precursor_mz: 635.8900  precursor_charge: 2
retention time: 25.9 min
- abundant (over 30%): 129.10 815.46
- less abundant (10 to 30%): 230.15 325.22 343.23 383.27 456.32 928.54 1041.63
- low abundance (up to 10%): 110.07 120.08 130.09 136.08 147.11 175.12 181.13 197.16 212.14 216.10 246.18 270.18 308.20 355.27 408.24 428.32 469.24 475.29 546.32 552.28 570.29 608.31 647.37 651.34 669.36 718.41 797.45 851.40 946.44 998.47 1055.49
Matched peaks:
| m/z | ion |
|---|---|
| 129.10 | y1-H2O |
| 130.09 | y1-NH3 |
| 147.11 | y1 |
| 212.14 | b2-H2O |
| 230.15 | b2 |
| 246.18 | y2 |
| 325.22 | b3-H2O |
| 343.23 | b3 |
| 355.27 | internal KLL |
| 408.24 | y8++ |
| 428.32 | a4 |
| 456.32 | b4 |
| 469.24 | internal PATAQ |
| 475.29 | y4 |
| 546.32 | y5 |
| 570.29 | internal PATAQT |
| 647.37 | y6 |
| 718.41 | y7 |
| 797.45 | y8-H2O |
| 815.46 | y8 |
| 928.54 | y9 |
| 1041.63 | y10 |
Peptide matches:
1. TKLLPATAQTVK (confidence 99%)
Modified residues: none
Calculated mass: 1269.7656 Da
Error: -0.1 ppm
Share of listed intensity explained: 78%
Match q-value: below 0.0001
Observed mass: 1269.765 Da

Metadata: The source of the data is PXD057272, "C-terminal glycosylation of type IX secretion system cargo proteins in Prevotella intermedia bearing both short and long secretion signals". The sample is from Prevotella intermedia ATCC 25611 = DSM 20706. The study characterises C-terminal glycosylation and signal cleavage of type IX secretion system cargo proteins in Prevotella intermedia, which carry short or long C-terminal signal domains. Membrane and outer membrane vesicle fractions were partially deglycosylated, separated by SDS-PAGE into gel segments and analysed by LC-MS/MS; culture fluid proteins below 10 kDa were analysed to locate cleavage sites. Experimental condition: strain: ATCC 25611; medium: brain-heart infusion and tryptic soy broth with hemin, vitamin K and cysteine; time: 24 h growth. enzyme=trypsin. Acquired on Orbitrap Fusion Lumos.